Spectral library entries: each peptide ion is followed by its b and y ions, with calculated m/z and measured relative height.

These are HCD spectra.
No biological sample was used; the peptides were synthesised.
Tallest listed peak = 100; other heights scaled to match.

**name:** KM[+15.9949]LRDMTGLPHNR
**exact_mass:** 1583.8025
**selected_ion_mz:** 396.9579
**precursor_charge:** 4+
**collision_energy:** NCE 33
| M/Z | norm. int. | Ion |
| :--- | :--- | :--- |
| 175.119 | 29 | y1 |
| 195.114 | 2 | b3++ |
| 213.614 | 14 | y3++ |
| 262.140 | 82 | y4++ |
| 289.162 | 30 | y2 |
| 317.158 | 1 | b8+++ |
| 318.682 | 2 | y5++ |
| 347.193 | 3 | y6++ |
| 396.199 | 1 | b6++ |
| 397.717 | 3 | y7++ |
| 426.221 | 50 | y3 |
| 437.231 | 2 | y11+++ |
| 446.723 | 1 | b7++ |
| 463.237 | 1 | y8++ |
| 475.233 | 4 | b8++ |
| 486.243 | 5 | y12+++ |
| 523.274 | 100 | y4 |
| 531.775 | 15 | b9++ |
| 636.358 | 4 | y5 |
| 693.379 | 4 | y6 |
| 794.427 | 1 | y7 |
| 949.459 | 1 | b8 |
END

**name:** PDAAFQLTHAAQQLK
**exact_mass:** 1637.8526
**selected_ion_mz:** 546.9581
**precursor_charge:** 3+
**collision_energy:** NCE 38
| M/Z | norm. int. | Ion |
| :--- | :--- | :--- |
| 147.113 | 66 | y1 |
| 213.087 | 100 | b2 |
| 260.197 | 28 | y2 |
| 284.124 | 69 | b3 |
| 294.179 | 5 | y5++ |
| 355.161 | 34 | b4 |
| 388.255 | 8 | y3 |
| 398.227 | 25 | y7++ |
| 448.751 | 5 | y8++ |
| 491.243 | 7 | b9++ |
| 502.230 | 18 | b5 |
| 505.293 | 5 | y9++ |
| 516.314 | 17 | y4 |
| 526.762 | 6 | b10++ |
| 562.280 | 10 | b11++ |
| 587.351 | 38 | y5 |
| 630.288 | 7 | b6 |
| 642.857 | 9 | y11++ |
| 658.388 | 44 | y6 |
| 795.447 | 31 | y7 |
| 896.495 | 43 | y8 |
| 1009.579 | 21 | y9 |
END

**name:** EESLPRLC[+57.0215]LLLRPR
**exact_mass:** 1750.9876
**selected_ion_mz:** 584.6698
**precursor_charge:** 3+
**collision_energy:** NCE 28
| M/Z | norm. int. | Ion |
| :--- | :--- | :--- |
| 175.119 | 34 | y1 |
| 259.092 | 20 | b2 |
| 272.172 | 17 | y2 |
| 346.124 | 19 | b3 |
| 428.273 | 13 | y3 |
| 541.357 | 8 | y4 |
| 647.400 | 66 | y10++ |
| 703.942 | 9 | y11++ |
| 712.362 | 56 | b6 |
| 740.919 | 14 | b12++ |
| 747.458 | 100 | y12++ |
| 789.445 | 11 | b13++ |
| 985.477 | 9 | b8 |
END

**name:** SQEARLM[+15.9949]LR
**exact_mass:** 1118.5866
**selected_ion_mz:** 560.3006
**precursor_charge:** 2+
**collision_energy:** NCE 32
| M/Z | norm. int. | Ion |
| :--- | :--- | :--- |
| 175.119 | 99 | y1 |
| 216.098 | 100 | b2 |
| 288.203 | 13 | y2 |
| 345.140 | 21 | b3 |
| 352.715 | 3 | y5++ |
| 388.234 | 90 | y6++ |
| 416.703 | 8 | b7++ |
| 435.238 | 8 | y3 |
| 452.755 | 4 | y7++ |
| 548.323 | 24 | y4 |
| 572.279 | 19 | b5 |
| 685.363 | 11 | b6 |
| 832.398 | 13 | b7 |
| 945.482 | 17 | b8 |
END

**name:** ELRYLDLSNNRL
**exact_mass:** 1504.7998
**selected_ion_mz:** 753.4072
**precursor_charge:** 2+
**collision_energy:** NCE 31
| M/Z | norm. int. | Ion |
| :--- | :--- | :--- |
| 132.102 | 1 | y1 |
| 243.134 | 3 | b2 |
| 288.203 | 2 | y2 |
| 399.235 | 16 | b3 |
| 402.246 | 3 | y3 |
| 516.289 | 4 | y4 |
| 562.298 | 2 | b4 |
| 603.321 | 25 | y5 |
| 632.344 | 27 | y10++ |
| 675.382 | 6 | b5 |
| 687.860 | 37 | b11++ |
| 688.886 | 100 | y11++ |
| 716.405 | 85 | y6 |
| 790.409 | 85 | b6 |
| 831.432 | 22 | y7 |
| 903.493 | 9 | b7 |
| 944.516 | 13 | y8 |
| 990.525 | 5 | b8 |
| 1104.568 | 5 | b9 |
| 1107.579 | 22 | y9 |
| 1218.611 | 4 | b10 |
END

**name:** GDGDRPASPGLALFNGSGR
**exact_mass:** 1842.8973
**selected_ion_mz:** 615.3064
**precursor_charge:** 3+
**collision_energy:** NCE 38
| M/Z | norm. int. | Ion |
| :--- | :--- | :--- |
| 173.056 | 3 | b2 |
| 175.119 | 11 | y1 |
| 230.077 | 1 | b3 |
| 232.140 | 4 | y2 |
| 319.172 | 3 | y3 |
| 345.104 | 1 | b4 |
| 376.194 | 29 | y4 |
| 378.667 | 1 | b8++ |
| 427.194 | 2 | b9++ |
| 455.704 | 8 | b10++ |
| 490.237 | 58 | y5 |
| 501.205 | 13 | b5 |
| 512.246 | 10 | b11++ |
| 547.765 | 7 | b12++ |
| 598.258 | 1 | b6 |
| 637.305 | 100 | y6 |
| 669.295 | 5 | b7 |
| 750.389 | 47 | y7 |
| 756.327 | 19 | b8 |
| 821.426 | 34 | y8 |
| 836.432 | 2 | y17++ |
| 853.380 | 1 | b9 |
| 910.401 | 50 | b10 |
| 934.510 | 3 | y9 |
| 991.532 | 7 | y10 |
| 1023.485 | 13 | b11 |
| 1088.585 | 1 | y11 |
| 1094.522 | 20 | b12 |
| 1207.607 | 3 | b13 |
END

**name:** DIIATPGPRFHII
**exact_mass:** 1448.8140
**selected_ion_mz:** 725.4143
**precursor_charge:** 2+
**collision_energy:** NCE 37
| M/Z | norm. int. | Ion |
| :--- | :--- | :--- |
| 132.102 | 2 | y1 |
| 229.118 | 65 | b2 |
| 245.186 | 5 | y2 |
| 342.202 | 45 | b3 |
| 413.239 | 16 | b4 |
| 468.774 | 9 | y8++ |
| 514.287 | 2 | b5 |
| 519.298 | 2 | y9++ |
| 529.313 | 1 | y4 |
| 603.325 | 2 | b11++ |
| 611.359 | 1 | y11++ |
| 668.361 | 1 | b7 |
| 765.414 | 3 | b8 |
| 782.467 | 4 | y6 |
| 839.489 | 7 | y7 |
| 921.515 | 1 | b9 |
| 936.541 | 100 | y8 |
| 1037.589 | 21 | y9 |
| 1068.584 | 2 | b10 |
| 1108.626 | 33 | y10 |
| 1205.643 | 5 | b11 |
| 1221.710 | 7 | y11 |
END

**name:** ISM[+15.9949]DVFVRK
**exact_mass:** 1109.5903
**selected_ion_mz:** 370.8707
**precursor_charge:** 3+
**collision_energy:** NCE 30
| M/Z | norm. int. | Ion |
| :--- | :--- | :--- |
| 147.113 | 9 | y1 |
| 201.123 | 4 | b2 |
| 275.179 | 5 | y4++ |
| 303.214 | 14 | y2 |
| 324.713 | 8 | y5++ |
| 382.227 | 7 | y6++ |
| 402.282 | 29 | y3 |
| 455.744 | 13 | y7++ |
| 463.186 | 5 | b4 |
| 499.260 | 29 | y8++ |
| 549.351 | 98 | y4 |
| 648.419 | 41 | y5 |
| 763.446 | 100 | y6 |
END

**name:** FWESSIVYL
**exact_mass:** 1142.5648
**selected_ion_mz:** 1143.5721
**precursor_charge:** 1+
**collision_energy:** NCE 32
| M/Z | norm. int. | Ion |
| :--- | :--- | :--- |
| 295.165 | 14 | y2 |
| 334.155 | 100 | b2 |
| 463.198 | 56 | b3 |
| 550.230 | 21 | b4 |
| 637.262 | 13 | b5 |
| 750.346 | 13 | b6 |
| 849.414 | 11 | b7 |
| 1012.477 | 3 | b8 |
END

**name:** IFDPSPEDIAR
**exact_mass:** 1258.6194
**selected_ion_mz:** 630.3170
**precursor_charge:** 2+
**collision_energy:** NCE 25
| M/Z | norm. int. | Ion |
| :--- | :--- | :--- |
| 175.119 | 1 | y1 |
| 246.156 | 2 | y2 |
| 261.160 | 35 | b2 |
| 350.685 | 8 | y6++ |
| 359.240 | 4 | y3 |
| 376.187 | 53 | b3 |
| 394.201 | 6 | y7++ |
| 442.727 | 60 | y8++ |
| 473.239 | 1 | b4 |
| 474.267 | 2 | y4 |
| 500.241 | 41 | y9++ |
| 560.271 | 3 | b5 |
| 573.775 | 4 | y10++ |
| 603.310 | 1 | y5 |
| 657.324 | 1 | b6 |
| 700.362 | 28 | y6 |
| 786.367 | 1 | b7 |
| 787.394 | 10 | y7 |
| 884.447 | 100 | y8 |
| 901.394 | 1 | b8 |
| 999.474 | 56 | y9 |
| 1014.478 | 1 | b9 |
| 1085.515 | 1 | b10 |
| 1146.543 | 7 | y10 |
END

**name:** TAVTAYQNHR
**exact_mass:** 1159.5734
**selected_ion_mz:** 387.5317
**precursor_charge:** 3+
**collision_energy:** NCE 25
| M/Z | norm. int. | Ion |
| :--- | :--- | :--- |
| 173.092 | 58 | b2 |
| 175.119 | 17 | y1 |
| 272.160 | 6 | b3 |
| 312.178 | 7 | y2 |
| 359.175 | 27 | y5++ |
| 394.694 | 41 | y6++ |
| 426.221 | 15 | y3 |
| 445.217 | 100 | y7++ |
| 494.752 | 75 | y8++ |
| 530.270 | 19 | y9++ |
| 554.279 | 30 | y4 |
| 717.343 | 44 | y5 |
| 788.380 | 35 | y6 |
| 889.427 | 16 | y7 |
END